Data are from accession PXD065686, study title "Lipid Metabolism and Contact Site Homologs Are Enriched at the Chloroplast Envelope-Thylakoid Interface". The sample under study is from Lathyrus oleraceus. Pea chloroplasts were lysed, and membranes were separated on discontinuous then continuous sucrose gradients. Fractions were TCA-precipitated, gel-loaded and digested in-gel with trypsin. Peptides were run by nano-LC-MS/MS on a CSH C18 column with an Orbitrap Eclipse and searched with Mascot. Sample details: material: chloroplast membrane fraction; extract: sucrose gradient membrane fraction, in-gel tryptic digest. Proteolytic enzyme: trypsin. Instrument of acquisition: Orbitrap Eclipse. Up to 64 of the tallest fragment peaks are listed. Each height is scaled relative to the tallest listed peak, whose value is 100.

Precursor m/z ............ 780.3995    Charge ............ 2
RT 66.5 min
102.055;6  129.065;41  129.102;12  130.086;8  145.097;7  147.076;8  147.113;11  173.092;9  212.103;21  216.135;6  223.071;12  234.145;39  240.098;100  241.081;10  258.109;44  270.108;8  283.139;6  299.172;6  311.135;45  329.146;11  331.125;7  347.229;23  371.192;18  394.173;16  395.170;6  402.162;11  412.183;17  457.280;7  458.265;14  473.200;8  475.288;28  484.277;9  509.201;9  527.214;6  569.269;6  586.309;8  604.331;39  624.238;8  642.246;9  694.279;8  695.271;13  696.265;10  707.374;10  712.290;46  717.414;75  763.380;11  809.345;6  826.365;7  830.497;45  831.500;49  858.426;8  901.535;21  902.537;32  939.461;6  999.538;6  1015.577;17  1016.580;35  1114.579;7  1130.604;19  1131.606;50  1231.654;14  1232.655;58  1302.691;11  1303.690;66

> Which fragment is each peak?
147.113 -> y(1) +K, 234.145 -> y(2) +S, 347.229 -> y(3) +I, 475.288 -> y(4) +Q, 604.331 -> y(5) +E, 717.414 -> y(6) +L, 830.497 -> y(7) +I, 901.535 -> y(8) +A, 1015.577 -> y(9) +N, 1130.604 -> y(10) +D, 1231.654 -> y(11) +T, 1302.691 -> y(12) +A, 258.109 -> b(2) +EQ, 329.146 -> b(3) +A, 129.102 -> y(1)-18, 130.086 -> y(1)-17, 216.135 -> y(2)-18, 457.280 -> y(4)-18, 458.265 -> y(4)-17, 240.098 -> b(2)-18, 241.081 -> b(2)-17, 311.135 -> b(3)-18, 412.183 -> b(4)-18, 527.214 -> b(5)-18, 712.290 -> b(7)-18, 826.365 -> b(8)-17, 102.055 -> a(1), 145.097 -> internal AT-28, 173.092 -> internal AT, 299.172 -> internal NAI, 331.125 -> internal TDN, 371.192 -> internal LEQ, 402.162 -> internal ATDN, 484.277 -> internal ILEQ

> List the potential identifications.
#1 EQATDNAILEQISK: confident, 99%

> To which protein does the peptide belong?
peptidylprolyl isomerase (KIW84_020261, A0A9D5B8B1, Pisum sativum), residues 390 to 403.

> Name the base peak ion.
The ion observed at m/z 240.098 is b(2)-18. It represents the first 2 residues (EQ), charge 1+ after loss of water.

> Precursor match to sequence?
That is an error of +0.4 ppm, since the calculated m/z is 780.3992.